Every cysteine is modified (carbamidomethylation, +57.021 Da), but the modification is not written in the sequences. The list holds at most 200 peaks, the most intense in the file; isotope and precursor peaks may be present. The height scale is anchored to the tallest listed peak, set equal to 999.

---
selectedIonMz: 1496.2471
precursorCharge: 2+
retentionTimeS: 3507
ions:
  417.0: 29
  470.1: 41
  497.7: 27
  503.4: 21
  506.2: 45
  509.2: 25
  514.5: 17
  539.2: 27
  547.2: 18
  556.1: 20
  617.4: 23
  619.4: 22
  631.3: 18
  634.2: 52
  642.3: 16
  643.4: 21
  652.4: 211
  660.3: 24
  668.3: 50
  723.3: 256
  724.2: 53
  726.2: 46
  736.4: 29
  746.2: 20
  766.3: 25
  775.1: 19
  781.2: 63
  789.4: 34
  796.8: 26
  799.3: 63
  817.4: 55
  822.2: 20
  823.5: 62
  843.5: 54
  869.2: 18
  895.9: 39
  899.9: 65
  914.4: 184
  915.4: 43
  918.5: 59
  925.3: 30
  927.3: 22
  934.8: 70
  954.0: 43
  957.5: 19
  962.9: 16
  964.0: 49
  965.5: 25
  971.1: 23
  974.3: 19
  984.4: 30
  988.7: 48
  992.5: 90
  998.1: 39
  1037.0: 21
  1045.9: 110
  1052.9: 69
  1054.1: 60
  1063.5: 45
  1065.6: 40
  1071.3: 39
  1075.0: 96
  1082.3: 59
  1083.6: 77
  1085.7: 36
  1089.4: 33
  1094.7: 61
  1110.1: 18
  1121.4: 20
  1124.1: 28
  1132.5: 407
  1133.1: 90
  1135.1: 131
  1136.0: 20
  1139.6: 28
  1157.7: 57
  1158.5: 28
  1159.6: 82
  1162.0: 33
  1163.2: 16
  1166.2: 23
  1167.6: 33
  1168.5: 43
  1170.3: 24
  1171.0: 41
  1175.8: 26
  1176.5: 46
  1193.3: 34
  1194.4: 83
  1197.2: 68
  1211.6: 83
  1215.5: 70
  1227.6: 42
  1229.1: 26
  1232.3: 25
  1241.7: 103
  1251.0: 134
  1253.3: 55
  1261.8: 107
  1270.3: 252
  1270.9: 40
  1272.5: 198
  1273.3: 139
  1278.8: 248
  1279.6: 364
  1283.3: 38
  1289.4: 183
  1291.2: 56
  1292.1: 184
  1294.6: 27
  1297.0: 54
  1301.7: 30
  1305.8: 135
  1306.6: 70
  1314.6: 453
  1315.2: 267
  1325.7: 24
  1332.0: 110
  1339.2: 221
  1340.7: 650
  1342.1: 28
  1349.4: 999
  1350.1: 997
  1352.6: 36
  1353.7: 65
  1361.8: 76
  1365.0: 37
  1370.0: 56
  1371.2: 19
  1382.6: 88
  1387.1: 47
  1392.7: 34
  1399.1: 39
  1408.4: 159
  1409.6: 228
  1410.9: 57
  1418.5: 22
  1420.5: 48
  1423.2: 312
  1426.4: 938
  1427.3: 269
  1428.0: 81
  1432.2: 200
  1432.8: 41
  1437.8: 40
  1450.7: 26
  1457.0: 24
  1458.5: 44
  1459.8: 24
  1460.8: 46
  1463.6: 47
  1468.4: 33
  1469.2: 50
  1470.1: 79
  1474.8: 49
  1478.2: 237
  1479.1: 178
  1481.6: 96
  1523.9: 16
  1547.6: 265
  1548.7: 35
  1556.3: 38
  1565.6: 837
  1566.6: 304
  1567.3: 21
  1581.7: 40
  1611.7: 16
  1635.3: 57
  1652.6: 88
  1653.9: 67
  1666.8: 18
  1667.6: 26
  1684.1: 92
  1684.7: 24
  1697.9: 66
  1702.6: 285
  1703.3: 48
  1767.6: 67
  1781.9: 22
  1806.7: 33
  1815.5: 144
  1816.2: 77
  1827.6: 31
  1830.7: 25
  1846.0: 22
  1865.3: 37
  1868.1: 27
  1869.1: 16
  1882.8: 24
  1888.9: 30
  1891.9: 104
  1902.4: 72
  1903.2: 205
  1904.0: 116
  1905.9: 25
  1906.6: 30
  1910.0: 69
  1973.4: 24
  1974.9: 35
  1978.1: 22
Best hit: SFEAPATINSASLHPEKEFLVAGGEDFK
Reliability: secure
Calculated mass: 2990.4662 Da; Matched intensity: 45%; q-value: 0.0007; Protein: Serine-threonine kinase receptor-associated protein (STRAP, Q9Y3F4); Species: Homo sapiens
Fragment matches: 1349.4: b26(2+), 1426.4: b14, 1565.6: y14, 1340.7: b26-18(2+), 1314.6: y25(2+), 1279.6: y24(2+), 1423.2: b27(2+), 1566.6: y14+i, 1702.6: y15, 1427.3: b14+i, 1547.6: y14-18, 723.3: y7, 1409.6: b14-17, 652.4: y6, 1272.5: b13-17, 914.4: b9-17, 1292.1: b25(2+), 1289.4: b13, 1408.4: b14-18, 1273.3: b13-17+i, 1135.1: b21(2+), 1891.9: b18-18, 1652.6: b16, 1194.4: y11-17, 1211.6: y11, 799.3: b8-18, 1082.3: y10, 724.2: y7+i, 634.2: y6-18, 1176.5: b12, 915.4: b9-17+i, 1071.3: b11-18, 1089.4: b11, 417.0: b4-18, 1684.7: y15-18, 822.2: y8

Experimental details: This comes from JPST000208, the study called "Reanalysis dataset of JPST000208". Biological source: Homo sapiens. Sample details: material: cultured cells; health: colorectal cancer; mixed cell lines: SW480 (non-metastatic) and SW620 (metastatic). The digesting enzyme was trypsin. Run on LTQ Orbitrap Velos. Expect fragment mass errors of up to 0.5 m/z.